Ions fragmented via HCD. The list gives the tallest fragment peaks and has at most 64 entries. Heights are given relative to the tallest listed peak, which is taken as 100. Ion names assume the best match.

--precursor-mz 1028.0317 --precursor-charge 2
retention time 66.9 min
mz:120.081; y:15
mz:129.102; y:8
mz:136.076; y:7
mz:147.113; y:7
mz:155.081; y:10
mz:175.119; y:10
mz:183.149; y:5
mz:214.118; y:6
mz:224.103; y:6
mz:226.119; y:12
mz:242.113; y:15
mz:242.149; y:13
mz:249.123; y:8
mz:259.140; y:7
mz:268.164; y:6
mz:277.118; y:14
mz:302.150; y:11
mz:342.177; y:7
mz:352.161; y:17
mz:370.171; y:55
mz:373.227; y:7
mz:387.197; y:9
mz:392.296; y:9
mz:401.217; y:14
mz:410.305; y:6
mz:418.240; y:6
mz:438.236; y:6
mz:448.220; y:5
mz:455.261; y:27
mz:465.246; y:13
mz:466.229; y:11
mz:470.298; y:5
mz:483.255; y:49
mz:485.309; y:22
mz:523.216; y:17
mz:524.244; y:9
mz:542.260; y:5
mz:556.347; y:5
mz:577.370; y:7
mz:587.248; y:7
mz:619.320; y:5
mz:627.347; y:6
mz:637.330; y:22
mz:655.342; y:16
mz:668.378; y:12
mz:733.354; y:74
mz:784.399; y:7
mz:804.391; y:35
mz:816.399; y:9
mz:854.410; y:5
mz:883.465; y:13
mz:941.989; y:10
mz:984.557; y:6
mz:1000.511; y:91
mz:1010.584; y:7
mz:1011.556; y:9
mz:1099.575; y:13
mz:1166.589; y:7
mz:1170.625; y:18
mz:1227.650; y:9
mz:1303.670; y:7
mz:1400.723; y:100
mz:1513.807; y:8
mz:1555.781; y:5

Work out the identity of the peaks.
y1 at 147.11, y4 at 523.22, y6 at 733.35, y7 at 804.39, y9 at 1000.51, y10 at 1099.58, y12 at 1303.67, y13 at 1400.72, y14 at 1513.81, y18^2 at 941.99, b6 at 542.26, b7 at 655.34, y1-H2O at 129.10, b2-H2O at 155.08, b6-H2O at 524.24, b7-H2O at 637.33, a3 at 242.15, a7 at 627.35, internal PGS-H2O at 224.10, internal APG at 226.12, internal PGS at 242.11, internal LPG at 268.16, internal PGF at 302.15, internal PGSQ at 370.17, internal PGFV at 401.22, internal PGSQL at 483.26, internal PIC(cam)TD at 587.25, imm(F) at 120.08

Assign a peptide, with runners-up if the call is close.
1. TAPGSQLPGFVPVAPIC(cam)TDK (prob. 99%)

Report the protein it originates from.
Putative protein-lysine deacylase ABHD14B (ABHD14B, Q96IU4), residues 122 to 141.

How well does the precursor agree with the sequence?
The error is -0.9 ppm relative to the theoretical m/z of 1028.0326.